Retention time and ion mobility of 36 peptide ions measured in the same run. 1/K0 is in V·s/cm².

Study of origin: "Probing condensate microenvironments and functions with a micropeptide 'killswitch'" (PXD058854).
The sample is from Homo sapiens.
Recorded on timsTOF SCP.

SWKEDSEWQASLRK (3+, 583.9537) RT 25.2 min; 1/K0 = 0.861
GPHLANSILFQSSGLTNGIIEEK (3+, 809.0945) RT 46.8 min; 1/K0 = 1.022
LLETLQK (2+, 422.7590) RT 25.2 min; 1/K0 = 0.762
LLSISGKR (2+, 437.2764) RT 17.7 min; 1/K0 = 0.806
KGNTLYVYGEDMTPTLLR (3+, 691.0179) RT 43.3 min; 1/K0 = 0.913
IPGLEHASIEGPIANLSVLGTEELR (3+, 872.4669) RT 54.5 min; 1/K0 = 1.000
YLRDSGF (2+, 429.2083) RT 21.5 min; 1/K0 = 0.797
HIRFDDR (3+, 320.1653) RT 12.6 min; 1/K0 = 0.652
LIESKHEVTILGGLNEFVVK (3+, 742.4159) RT 45.9 min; 1/K0 = 0.939
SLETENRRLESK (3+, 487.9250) RT 12.4 min; 1/K0 = 0.756
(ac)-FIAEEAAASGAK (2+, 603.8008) RT 24.3 min; 1/K0 = 0.917
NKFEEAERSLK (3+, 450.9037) RT 17.1 min; 1/K0 = 0.763
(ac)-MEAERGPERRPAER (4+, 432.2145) RT 12.8 min; 1/K0 = 0.742
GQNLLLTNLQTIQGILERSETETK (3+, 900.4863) RT 62.5 min; 1/K0 = 1.095
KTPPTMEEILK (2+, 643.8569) RT 30.1 min; 1/K0 = 0.923
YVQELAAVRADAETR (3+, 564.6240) RT 27.1 min; 1/K0 = 0.894
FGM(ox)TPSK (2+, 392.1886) RT 17.0 min; 1/K0 = 0.712
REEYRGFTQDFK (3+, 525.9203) RT 21.9 min; 1/K0 = 0.798
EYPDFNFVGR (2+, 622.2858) RT 39.5 min; 1/K0 = 0.909
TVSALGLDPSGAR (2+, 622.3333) RT 29.8 min; 1/K0 = 0.920
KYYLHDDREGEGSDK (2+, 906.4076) RT 11.7 min; 1/K0 = 1.089
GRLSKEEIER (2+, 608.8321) RT 11.8 min; 1/K0 = 0.921
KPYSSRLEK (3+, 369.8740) RT 11.0 min; 1/K0 = 0.676
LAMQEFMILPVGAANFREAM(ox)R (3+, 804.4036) RT 54.8 min; 1/K0 = 1.074
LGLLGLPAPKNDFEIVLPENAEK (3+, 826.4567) RT 55.2 min; 1/K0 = 0.969
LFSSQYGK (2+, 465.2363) RT 18.9 min; 1/K0 = 0.796
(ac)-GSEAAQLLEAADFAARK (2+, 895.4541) RT 51.7 min; 1/K0 = 1.179
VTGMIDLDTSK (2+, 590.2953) RT 30.4 min; 1/K0 = 0.896
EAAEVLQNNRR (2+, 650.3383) RT 13.3 min; 1/K0 = 0.953
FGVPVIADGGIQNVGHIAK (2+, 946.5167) RT 43.1 min; 1/K0 = 1.290
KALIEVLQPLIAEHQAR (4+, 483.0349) RT 44.9 min; 1/K0 = 0.806
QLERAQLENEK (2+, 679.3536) RT 13.8 min; 1/K0 = 0.970
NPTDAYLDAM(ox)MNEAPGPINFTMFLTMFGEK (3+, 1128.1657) RT 64.1 min; 1/K0 = 1.122
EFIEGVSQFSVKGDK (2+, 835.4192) RT 34.3 min; 1/K0 = 1.114
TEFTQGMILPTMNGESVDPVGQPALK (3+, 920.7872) RT 50.4 min; 1/K0 = 1.009
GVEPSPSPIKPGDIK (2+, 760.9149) RT 25.1 min; 1/K0 = 1.032